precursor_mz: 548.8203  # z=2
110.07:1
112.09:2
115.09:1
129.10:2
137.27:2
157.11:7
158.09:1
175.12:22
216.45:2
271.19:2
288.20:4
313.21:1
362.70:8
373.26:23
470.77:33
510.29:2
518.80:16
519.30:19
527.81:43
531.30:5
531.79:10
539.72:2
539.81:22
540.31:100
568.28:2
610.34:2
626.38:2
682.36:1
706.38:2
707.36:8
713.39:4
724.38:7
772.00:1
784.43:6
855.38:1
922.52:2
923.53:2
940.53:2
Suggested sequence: RRAPAGDVVR
Certainty: 0.99
Also possible: none close
Modifications: none
Molecular formula: C45H81N19O13
Theoretical neutral mass: 1095.6261 Da
Precursor error: -0.1 ppm
Cleavages seen: 5 of 9
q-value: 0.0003
Protein: CHAD domain-containing protein (FRAAL0601, Q0RT28)
Residues: 228-237
Protein's organism: Frankia alni
Observed mass: 1095.626 Da
Order not shown by the fragments: P4-D7
Matched peaks: 175.12 [y_1], 373.26 [y_3], 713.39 [y_7], 784.43 [y_8], 940.53 [y_9], 470.77 [y_9^2], 313.21 [b_2], 724.38 [b_7], 362.70 [b_7^2], 922.52 [b_9], 157.11 [y_1-H2O], 158.09 [y_1-NH3], 706.38 [b_7-H2O], 707.36 [b_7-NH3], 539.81 [parent-H2O^2], 540.31 [parent-NH3^2], 112.09 [Imm-R-NH3]

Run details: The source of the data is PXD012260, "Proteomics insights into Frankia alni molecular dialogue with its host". Derived from Frankia alni ACN14a. Conditions of this sample: strain: ACN14a. Peptides were generated by digestion with trypsin. Spectrometer: Q Exactive.